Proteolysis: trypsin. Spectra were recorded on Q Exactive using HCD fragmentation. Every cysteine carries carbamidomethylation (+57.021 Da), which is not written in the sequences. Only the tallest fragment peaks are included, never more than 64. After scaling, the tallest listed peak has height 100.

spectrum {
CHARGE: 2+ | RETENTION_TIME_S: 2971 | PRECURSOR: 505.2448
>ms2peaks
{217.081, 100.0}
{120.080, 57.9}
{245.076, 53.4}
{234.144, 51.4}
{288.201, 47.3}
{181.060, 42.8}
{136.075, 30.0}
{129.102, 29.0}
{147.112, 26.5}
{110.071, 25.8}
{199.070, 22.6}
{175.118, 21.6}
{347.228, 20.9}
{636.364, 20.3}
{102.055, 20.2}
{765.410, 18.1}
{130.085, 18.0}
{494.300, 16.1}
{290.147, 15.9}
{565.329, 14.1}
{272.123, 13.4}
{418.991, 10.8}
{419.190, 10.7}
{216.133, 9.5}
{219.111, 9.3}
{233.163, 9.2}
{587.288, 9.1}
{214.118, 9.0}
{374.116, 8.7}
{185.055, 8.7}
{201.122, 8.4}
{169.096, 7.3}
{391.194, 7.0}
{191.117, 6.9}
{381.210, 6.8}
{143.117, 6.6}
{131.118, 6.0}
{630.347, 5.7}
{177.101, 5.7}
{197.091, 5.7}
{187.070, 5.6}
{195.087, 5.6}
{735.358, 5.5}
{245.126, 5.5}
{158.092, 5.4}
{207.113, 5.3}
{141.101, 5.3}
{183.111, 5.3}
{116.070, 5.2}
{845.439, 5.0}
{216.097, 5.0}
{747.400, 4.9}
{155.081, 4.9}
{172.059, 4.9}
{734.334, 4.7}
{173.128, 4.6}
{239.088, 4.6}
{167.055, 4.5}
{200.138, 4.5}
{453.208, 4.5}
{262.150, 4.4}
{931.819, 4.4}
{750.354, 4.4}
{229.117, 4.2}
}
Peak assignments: 102.055: E immonium, 120.080: F immonium, 129.102: y(1)-H2O, 130.085: y(1)-NH3, 147.112: y(1), 173.128: internal-IS-CO, 183.111: internal-IS-H2O, 191.117: internal-AF-CO, 201.122: internal-IS, 216.133: y(2)-H2O, 217.081: a(2), 219.111: internal-AF, 234.144: y(2), 245.076: b(2), 272.123: internal-EAA, 290.147: internal-AAF, 347.228: y(3), 374.116: b(3), 419.190: internal-EAAF, 494.300: y(4), 565.329: y(5), 636.364: y(6), 747.400: y(7)-H2O, 765.410: y(7)
Peptide candidates:
* DEEAAFISK - confident
PTMs: none
Elemental formula: C44H68N10O17
Calculated mass: 1008.4764 Da
Backbone bonds with an ion: 7 of 8
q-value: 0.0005
Source protein: Clathrin light chain (DASC09_015600, A0AAV5QIM8)
Location: 148-156
Observed mass: 1008.475 Da